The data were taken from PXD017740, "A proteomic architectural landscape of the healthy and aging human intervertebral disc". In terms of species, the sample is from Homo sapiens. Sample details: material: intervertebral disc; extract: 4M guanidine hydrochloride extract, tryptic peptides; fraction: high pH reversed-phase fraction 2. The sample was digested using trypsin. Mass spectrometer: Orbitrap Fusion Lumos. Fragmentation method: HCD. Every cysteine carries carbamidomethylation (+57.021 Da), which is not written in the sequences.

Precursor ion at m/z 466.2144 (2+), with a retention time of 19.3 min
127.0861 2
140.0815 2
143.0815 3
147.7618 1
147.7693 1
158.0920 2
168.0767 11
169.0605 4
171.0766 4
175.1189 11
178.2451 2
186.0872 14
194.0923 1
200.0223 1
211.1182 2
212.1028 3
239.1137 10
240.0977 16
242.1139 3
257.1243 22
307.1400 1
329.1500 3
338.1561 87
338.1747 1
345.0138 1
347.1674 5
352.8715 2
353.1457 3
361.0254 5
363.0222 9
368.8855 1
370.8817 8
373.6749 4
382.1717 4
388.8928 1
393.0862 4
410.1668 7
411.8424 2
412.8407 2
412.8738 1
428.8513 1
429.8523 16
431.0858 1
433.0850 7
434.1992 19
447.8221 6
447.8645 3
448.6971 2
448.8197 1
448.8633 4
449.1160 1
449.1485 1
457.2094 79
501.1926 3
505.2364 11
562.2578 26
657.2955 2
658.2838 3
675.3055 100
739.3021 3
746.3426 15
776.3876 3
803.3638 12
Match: QGAP(ox)GASGDR (confidence 0.90)
Modified residues: oxidation on P4
Intensity explained: 82%
Bond coverage: 8 of 9
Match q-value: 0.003
Source protein: Collagen alpha-1(II) chain (COL2A1, P02458)
Protein positions: 1007-1016
Stretches of unproven order: G8-D9
Marked peaks:
143.0815 internal P(ox)G-CO
158.0920 a2
168.0767 b2-H2O
169.0605 b2-NH3
171.0766 internal P(ox)G
175.1189 y1
186.0872 b2
239.1137 b3-H2O
240.0977 b3-NH3
242.1139 internal GAP(ox)
257.1243 b3
329.1500 y7-H2O++
338.1561 y7++
347.1674 y3
353.1457 b4-NH3
373.6749 y8++
410.1668 b5-NH3
434.1992 y4
457.2094 p-H2O++
501.1926 internal P(ox)GASGD
505.2364 y5
562.2578 y6
657.2955 y7-H2O
658.2838 y7-NH3
675.3055 y7
739.3021 b9-H2O
746.3426 y8
803.3638 y9